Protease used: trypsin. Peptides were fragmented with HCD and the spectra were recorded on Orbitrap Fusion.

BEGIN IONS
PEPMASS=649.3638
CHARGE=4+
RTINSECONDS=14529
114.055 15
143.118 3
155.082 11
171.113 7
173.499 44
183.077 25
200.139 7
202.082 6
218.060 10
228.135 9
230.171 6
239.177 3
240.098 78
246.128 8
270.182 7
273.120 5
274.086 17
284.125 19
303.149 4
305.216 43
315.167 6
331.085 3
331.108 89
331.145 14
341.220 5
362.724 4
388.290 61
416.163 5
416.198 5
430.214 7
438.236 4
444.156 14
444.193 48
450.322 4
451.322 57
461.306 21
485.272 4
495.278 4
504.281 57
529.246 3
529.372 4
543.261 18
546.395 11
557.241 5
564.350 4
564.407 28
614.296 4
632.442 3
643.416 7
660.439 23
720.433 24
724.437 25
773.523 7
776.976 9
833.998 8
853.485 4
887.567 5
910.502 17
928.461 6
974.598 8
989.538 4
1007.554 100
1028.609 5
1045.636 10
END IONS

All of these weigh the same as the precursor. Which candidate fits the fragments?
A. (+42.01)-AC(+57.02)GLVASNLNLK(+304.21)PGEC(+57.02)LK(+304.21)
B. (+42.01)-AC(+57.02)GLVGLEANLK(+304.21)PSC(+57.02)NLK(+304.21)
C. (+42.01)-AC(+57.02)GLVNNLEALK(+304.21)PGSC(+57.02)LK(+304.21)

(+42.01)-AC(+57.02)GLVASNLNLK(+304.21)PGEC(+57.02)LK(+304.21), listed as A. b and y ions that find a matching peak: 18 for A, 7 for B and 9 for C.

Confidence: 99%
Fragment annotation:
- 451.322: y1 +K(+304.21)
- 564.407: y2 +L
- 724.437: y3 +C(+57.02)
- 362.724: y3(2+)
- 853.485: y4 +E
- 910.502: y5 +G
- 1007.554: y6 +P
- 504.281: y6(2+)
- 720.433: y7(2+) +K(+304.21)
- 776.976: y8(2+) +L
- 833.998: y9(2+) +N
- 114.055: b1 +(+42.01)-A
- 274.086: b2 +C(+57.02)
- 331.108: b3 +G
- 444.193: b4 +L
- 543.261: b5 +V
- 614.296: b6 +A
- 928.461: b9 +SNL
- 546.395: y2-18
- 989.538: y6-18
- 495.278: y6-18(2+)
- 416.198: a4
- 143.118: int GL-28
- 155.082: int PG
- 171.113: int GL
- 200.139: int NL-28
- 202.082: int SN
- 218.060: int C(+57.02)G
- 228.135: int NL
- 270.182: int GLV
- 273.120: int ASN
- 284.125: int PGE
- 315.167: int SNL
- 331.145: int C(+57.02)GL
- 341.220: int LNL
- 430.214: int C(+57.02)GLV
- 444.156: int PGEC(+57.02)
- 557.241: int PGEC(+57.02)L
- 660.439: int NLK(+304.21)
- 773.523: int LNLK(+304.21)
- 305.216: tag ion